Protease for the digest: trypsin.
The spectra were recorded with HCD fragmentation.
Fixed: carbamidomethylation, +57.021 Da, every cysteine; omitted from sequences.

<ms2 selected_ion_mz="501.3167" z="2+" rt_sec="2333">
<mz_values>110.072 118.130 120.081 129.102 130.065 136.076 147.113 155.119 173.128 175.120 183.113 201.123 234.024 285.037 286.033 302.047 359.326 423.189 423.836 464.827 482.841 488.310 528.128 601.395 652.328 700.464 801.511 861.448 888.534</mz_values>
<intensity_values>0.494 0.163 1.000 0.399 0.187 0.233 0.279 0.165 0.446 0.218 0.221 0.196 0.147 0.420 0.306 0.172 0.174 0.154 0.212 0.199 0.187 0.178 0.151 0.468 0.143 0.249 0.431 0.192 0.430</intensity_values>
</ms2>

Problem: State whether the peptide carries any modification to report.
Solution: The answer is no.

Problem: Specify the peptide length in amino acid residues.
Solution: It has 9 residues.

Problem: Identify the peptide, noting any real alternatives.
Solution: LSTVLDLLK, 99%

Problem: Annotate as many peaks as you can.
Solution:
y1-H2O: 129.102
y1: 147.113
a2: 173.128
b2-H2O: 183.113
b2: 201.123
y4: 488.310
y5: 601.395
y6: 700.464
y7: 801.511
y8: 888.534

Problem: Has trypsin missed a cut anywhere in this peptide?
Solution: There are none.